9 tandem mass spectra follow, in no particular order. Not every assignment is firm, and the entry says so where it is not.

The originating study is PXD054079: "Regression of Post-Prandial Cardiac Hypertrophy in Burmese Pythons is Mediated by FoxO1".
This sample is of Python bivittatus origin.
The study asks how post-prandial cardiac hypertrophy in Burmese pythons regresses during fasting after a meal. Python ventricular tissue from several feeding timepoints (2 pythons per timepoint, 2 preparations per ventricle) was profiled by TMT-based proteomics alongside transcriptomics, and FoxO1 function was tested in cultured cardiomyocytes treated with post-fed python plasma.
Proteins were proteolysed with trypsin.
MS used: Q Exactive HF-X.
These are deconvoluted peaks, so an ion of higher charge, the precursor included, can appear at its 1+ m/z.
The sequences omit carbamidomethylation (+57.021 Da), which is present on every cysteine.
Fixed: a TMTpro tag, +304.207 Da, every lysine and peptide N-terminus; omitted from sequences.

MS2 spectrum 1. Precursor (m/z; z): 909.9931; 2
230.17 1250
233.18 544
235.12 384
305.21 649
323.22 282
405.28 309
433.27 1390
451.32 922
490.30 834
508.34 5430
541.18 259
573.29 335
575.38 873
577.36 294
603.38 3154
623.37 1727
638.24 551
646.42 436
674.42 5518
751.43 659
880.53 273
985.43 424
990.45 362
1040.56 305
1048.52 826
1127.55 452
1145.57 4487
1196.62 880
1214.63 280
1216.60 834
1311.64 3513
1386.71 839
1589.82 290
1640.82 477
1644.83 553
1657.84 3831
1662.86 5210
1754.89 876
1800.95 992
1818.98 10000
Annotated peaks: {"y1": 451.32, "y2": 508.34, "y3": 623.37, "y4": 751.43, "y6": 1048.52, "y7": 1145.57, "y7(2+)": 573.29, "y8": 1216.60, "y10": 1386.71, "b1": 433.27, "b2": 490.30, "b3": 603.38, "b4": 674.42, "b8": 1196.62, "b9": 1311.64, "a1": 405.28, "a3": 575.38, "a4": 646.42, "parent": 1818.98, "int PH": 235.12, "int HCQN[Deamidated]": 541.18, "int PHCQN[Deamidated]": 638.24, "cleaved tag": 305.21}
Assignment: QGLAPHCQN[Deamidated]GK - secure, 99%
Mods: deamidation on N9; Elemental formula: C65[13C]14H129N19[15N]4O23S; Stretches of unproven order: H6-C7

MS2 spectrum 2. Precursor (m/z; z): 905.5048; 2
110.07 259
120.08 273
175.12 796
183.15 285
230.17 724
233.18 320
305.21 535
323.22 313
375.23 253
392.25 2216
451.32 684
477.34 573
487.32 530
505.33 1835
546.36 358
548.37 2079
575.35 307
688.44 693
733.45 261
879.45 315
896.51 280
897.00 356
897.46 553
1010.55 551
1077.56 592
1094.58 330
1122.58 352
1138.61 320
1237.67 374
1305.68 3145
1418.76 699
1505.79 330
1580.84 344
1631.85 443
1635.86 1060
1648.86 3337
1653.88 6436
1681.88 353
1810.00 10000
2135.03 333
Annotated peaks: {"y1": 175.12, "y3": 375.23, "y5": 575.35, "y6": 688.44, "y9": 1094.58, "y11": 1305.68, "y12": 1418.76, "b1": 392.25, "b2": 505.33, "b7": 1122.58, "y9-17": 1077.56, "b2-18": 487.32, "a2": 477.34, "parent-18(2+)": 896.51, "parent-17(2+)": 897.00, "parent": 1810.00, "cleaved tag": 305.21}
Assignment: SLPNW[Trp->Kynurenin]SEISILSR - probable, 85%
Mods: oxidation to kynurenine on W5; Elemental formula: C74[13C]7H133N19[15N]2O25; Stretches of unproven order: P3-N4, W5-E7, S9-I10, L11-S12

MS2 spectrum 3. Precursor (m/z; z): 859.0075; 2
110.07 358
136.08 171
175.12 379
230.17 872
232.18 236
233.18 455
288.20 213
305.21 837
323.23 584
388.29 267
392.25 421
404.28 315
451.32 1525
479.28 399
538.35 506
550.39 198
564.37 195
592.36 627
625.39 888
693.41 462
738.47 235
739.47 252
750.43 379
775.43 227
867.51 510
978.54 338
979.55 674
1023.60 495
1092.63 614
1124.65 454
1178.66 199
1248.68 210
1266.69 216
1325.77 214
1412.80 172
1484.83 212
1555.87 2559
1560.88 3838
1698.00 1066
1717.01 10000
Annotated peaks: {"y1": 451.32, "y2": 538.35, "y3": 625.39, "y4": 738.47, "y5": 867.51, "y7": 1023.60, "y8": 1124.65, "b1": 392.25, "b2": 479.28, "b3": 592.36, "b4": 693.41, "b5": 750.43, "b7": 978.54, "b9": 1178.66, "a3": 564.37, "cleaved tag": 305.21, "y4 iso1": 739.47, "b7 iso1": 979.55}
Assignment: SSLTGVEISSK selected as M+1 - secure, 99%
Mods: only the fixed ones; Elemental formula: C62[13C]14H132N14[15N]4O25; Stretches of unproven order: none

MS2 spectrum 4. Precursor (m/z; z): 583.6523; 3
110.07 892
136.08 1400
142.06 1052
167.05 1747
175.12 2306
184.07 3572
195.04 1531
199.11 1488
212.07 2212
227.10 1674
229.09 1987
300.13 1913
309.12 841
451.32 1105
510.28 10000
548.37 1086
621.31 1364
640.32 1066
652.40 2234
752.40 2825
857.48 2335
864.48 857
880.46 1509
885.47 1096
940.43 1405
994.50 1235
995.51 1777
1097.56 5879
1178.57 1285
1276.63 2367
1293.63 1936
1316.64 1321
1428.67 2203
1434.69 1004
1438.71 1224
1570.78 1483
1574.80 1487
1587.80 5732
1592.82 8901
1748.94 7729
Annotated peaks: {"y1": 451.32, "y3": 652.40, "y5": 864.48, "b5": 885.47, "b7": 1097.56, "a5": 857.48, "parent": 1748.94, "immonium Y": 136.08}
Assignment: RSSSYPDSNK - uncertain, 45%

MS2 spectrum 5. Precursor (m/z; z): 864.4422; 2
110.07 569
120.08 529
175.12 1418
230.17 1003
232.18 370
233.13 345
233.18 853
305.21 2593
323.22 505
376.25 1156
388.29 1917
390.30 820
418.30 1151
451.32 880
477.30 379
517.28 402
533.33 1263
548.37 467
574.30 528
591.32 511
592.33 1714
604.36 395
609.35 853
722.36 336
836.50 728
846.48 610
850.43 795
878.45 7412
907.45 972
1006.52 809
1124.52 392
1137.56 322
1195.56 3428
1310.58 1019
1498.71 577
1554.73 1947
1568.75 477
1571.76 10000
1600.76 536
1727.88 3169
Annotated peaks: {"y1": 175.12, "y5": 591.32, "y6": 722.36, "y8": 878.45, "y10": 1124.52, "y11": 1195.56, "y12": 1310.58, "b1": 418.30, "b2": 533.33, "b3": 604.36, "b5": 850.43, "b6": 907.45, "b7": 1006.52, "b8": 1137.56, "y4-17": 517.28, "y5-17": 574.30, "a1": 390.30, "parent": 1727.88, "cleaved tag": 305.21}
Assignment: IDAMN[Deamidated]GVMGPYVR - secure, 99%
Mods: deamidation on N5; Elemental formula: C69[13C]7H123N17[15N]2O22S2; Stretches of unproven order: M4-N5, G9-V12

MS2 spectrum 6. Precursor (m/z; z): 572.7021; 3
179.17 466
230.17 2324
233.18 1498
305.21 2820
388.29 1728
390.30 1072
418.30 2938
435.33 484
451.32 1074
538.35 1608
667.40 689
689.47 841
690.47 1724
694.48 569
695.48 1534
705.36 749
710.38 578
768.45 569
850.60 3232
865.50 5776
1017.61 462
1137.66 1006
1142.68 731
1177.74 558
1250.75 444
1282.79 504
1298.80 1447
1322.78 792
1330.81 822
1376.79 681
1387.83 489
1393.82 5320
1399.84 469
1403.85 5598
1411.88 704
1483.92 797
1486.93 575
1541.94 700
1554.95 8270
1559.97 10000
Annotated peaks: {"y1": 451.32, "y2": 538.35, "y3": 667.40, "y4": 768.45, "y5": 865.50, "b1": 418.30, "b2": 850.60, "b5": 1177.74, "a1": 390.30, "cleaved tag": 305.21}
Assignment: LKPTESK selected as M+1 - secure, 99%
Mods: only the fixed ones; Elemental formula: C59[13C]21H138N12[15N]6O21; Stretches of unproven order: none

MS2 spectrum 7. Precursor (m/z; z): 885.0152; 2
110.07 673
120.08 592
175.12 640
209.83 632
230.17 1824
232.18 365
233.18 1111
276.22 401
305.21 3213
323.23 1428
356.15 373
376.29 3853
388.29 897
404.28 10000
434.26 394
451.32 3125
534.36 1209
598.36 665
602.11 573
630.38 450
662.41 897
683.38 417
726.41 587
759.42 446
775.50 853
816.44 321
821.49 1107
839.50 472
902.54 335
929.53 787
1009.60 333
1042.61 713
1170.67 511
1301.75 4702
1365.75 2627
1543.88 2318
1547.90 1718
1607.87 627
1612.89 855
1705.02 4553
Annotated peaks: {"y1": 451.32, "y2": 598.36, "y3": 726.41, "y4": 839.50, "y6": 1009.60, "b1": 404.28, "b3": 630.38, "b4": 759.42, "b5": 816.44, "b6": 929.53, "b7": 1042.61, "b8": 1170.67, "y2-64": 534.36, "y3-64": 662.41, "y4-64": 775.50, "y4-18": 821.49, "a1": 376.29, "int PEE": 356.15, "cleaved tag": 305.21}
Assignment: VPEEGLLQM[Oxidation]K selected as M+1 - secure, 99%
Mods: oxidation on M9; Elemental formula: C66[13C]14H136N14[15N]4O23S; Stretches of unproven order: P2-E3

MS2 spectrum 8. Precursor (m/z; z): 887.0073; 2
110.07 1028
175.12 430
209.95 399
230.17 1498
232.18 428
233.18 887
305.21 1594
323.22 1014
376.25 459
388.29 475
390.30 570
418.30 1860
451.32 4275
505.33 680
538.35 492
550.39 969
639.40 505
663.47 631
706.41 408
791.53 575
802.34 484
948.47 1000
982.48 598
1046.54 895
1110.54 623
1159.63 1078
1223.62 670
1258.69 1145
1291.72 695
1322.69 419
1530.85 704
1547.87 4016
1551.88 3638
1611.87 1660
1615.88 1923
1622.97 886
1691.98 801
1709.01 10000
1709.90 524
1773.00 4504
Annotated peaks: {"y1": 451.32, "y2": 550.39, "y3": 663.47, "y4": 791.53, "b1": 418.30, "b2": 505.33, "b4": 706.41, "b6": 982.48, "b7": 1110.54, "b8": 1223.62, "b9": 1322.69, "y9-64": 1291.72, "b7-64": 1046.54, "b8-64": 1159.63, "b9-64": 1258.69, "a1": 390.30, "parent": 1773.00, "cleaved tag": 305.21}
Assignment: LSSNM[Oxidation]EQLVK - secure, 99%
Mods: oxidation on M5; Elemental formula: C64[13C]14H135N15[15N]4O24S; Stretches of unproven order: S3-N4, M5-E6

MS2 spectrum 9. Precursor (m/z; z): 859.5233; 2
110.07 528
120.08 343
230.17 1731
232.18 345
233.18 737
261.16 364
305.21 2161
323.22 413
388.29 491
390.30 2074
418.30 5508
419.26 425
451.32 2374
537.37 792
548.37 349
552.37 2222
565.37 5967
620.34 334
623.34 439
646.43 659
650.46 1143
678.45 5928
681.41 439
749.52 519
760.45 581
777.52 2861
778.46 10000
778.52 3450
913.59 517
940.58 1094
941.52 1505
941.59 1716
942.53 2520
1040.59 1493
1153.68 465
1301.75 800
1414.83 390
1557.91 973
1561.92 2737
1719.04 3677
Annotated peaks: {"y1": 451.32, "y2": 552.37, "y3": 681.41, "y4": 778.46, "y5": 941.52, "y6": 1040.59, "y7": 1153.68, "b1": 418.30, "b2": 565.37, "b3": 678.45, "b4": 777.52, "b5": 940.58, "y4-18": 760.45, "a1": 390.30, "a2": 537.37, "a3": 650.46, "a4": 749.52, "int FI": 261.16, "immonium F": 120.08, "cleaved tag": 305.21}
Assignment: LFIVYPQ[Deamidated]TK - secure, 99%
Mods: deamidation on Q7; Elemental formula: C71[13C]14H134N12[15N]4O20; Stretches of unproven order: none